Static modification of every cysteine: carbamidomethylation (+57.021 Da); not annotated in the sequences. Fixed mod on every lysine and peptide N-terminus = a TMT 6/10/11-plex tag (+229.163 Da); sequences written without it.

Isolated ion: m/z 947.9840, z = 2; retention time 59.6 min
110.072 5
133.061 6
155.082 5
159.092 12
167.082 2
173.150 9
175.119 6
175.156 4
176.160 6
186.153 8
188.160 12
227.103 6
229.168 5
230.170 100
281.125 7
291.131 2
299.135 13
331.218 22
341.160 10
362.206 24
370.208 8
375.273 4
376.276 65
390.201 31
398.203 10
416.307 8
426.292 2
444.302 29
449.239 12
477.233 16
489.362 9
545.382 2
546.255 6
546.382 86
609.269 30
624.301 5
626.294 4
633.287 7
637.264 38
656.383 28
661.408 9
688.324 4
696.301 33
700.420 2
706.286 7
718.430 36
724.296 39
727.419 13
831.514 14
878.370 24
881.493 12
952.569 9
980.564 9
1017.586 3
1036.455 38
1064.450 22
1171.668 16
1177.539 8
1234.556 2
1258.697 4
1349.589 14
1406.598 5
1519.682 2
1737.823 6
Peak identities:
- y1 +K, 376.276
- y2 +I, 489.362
- y3 +G, 546.382
- y4 +D, 661.408
- y5 +G, 718.430
- y6 +I, 831.514
- y7 +W, 1017.586
- y9 +PG, 1171.668
- y10 +S, 1258.697
- b1 +C, 390.201
- b2 +S, 477.233
- b3 +C, 637.264
- b4 +S, 724.296
- b6 +PG, 878.370
- b7 +W, 1064.450
- b8 +I, 1177.539
- b9 +G, 1234.556
- b10 +D, 1349.589
- b11 +G, 1406.598
- b12 +I, 1519.682
- y5-H2O, 700.420
- b4-H2O, 706.286
- a1, 362.206
- a2, 449.239
- a3, 609.269
- a4, 696.301
- a7, 1036.455
- internal PG, 155.082
- internal PGW, 341.160
- internal PGWIGD, 626.294
- imm. W, 159.092
- intact tag, 230.170
Best match: CSCSPGWIGDGIK (confidence 99%)
Modifications: only the fixed ones
Elemental formula: C76[13C]8H133N19[15N]2O24S2
Calculated monoisotopic mass: 1893.9483 Da
Species: Mus musculus

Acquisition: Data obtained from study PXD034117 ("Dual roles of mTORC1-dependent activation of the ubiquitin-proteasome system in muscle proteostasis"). The sample was sourced from Mus musculus. Experimental condition: material: skeletal muscle. The digesting enzyme was trypsin. The peptides were measured on Q Exactive HF.